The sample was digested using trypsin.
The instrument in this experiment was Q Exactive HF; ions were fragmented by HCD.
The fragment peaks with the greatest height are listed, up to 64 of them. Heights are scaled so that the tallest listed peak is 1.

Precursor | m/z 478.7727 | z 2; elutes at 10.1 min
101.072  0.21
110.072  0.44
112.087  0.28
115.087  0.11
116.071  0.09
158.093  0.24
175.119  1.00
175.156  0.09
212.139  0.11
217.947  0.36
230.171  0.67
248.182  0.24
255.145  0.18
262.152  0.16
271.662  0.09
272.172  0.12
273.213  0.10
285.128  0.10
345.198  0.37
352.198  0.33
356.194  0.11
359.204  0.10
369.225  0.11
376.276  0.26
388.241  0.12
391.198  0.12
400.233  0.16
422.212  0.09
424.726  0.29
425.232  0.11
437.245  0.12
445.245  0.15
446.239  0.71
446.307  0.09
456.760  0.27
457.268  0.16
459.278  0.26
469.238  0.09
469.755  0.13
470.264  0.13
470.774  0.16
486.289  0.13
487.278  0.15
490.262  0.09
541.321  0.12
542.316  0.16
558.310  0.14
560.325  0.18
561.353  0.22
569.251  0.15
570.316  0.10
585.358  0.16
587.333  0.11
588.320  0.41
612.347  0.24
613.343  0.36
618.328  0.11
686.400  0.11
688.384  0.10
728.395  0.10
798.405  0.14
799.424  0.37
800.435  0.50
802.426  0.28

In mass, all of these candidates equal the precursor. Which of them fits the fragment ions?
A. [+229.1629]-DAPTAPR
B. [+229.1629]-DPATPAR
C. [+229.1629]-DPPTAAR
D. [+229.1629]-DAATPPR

[+229.1629]-DAATPPR (D).

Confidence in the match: 0.98
Fragment annotation: 112.087 -> R-NH3 immonium; 158.093 -> y1-NH3; 175.119 -> y1; 230.171 -> cleaved tag; 255.145 -> y2-NH3; 262.152 -> y5-H2O 2+; 272.172 -> y2; 345.198 -> b1; 352.198 -> y3-NH3; 369.225 -> y3; 388.241 -> a2; 459.278 -> a3; 560.325 -> a4; 588.320 -> b4; 612.347 -> y6